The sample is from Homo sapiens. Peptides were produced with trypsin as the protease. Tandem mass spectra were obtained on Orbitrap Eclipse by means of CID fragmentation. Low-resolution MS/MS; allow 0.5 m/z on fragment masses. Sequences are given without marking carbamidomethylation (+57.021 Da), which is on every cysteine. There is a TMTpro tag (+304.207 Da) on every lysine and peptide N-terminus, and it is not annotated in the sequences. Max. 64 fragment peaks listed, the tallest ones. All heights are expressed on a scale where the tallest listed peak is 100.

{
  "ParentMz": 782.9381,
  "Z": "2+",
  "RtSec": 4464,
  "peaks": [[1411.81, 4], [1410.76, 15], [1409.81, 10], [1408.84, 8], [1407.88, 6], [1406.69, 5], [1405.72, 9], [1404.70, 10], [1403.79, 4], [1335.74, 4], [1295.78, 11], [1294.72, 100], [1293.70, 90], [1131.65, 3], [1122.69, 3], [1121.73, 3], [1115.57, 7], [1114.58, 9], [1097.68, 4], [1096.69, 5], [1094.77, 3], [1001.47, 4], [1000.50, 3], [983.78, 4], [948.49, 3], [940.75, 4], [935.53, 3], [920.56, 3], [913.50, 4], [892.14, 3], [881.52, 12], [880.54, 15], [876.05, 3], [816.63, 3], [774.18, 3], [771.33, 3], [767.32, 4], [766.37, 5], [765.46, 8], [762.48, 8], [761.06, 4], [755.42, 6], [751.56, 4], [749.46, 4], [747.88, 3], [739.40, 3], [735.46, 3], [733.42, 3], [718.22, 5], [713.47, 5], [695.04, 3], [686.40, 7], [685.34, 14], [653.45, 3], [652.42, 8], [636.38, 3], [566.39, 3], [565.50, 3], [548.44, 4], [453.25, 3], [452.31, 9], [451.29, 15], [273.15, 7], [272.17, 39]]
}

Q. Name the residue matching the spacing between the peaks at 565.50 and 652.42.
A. The observed gap, 86.92, agrees with the residue mass of serine (S), 87.03.

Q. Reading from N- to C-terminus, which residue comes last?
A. The residue is arginine (R).

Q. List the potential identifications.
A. FLSLDLQGDPR - very strong

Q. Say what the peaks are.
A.
mz,ion
272.17,y2
452.31,b1
453.25,b1 13C
565.50,b2
652.42,b3
653.45,b3 13C
685.34,y6
686.40,y6 13C
765.46,b4
766.37,b4 13C
880.54,b5
913.50,y8
1000.50,y9
1121.73,b7
1293.70,b9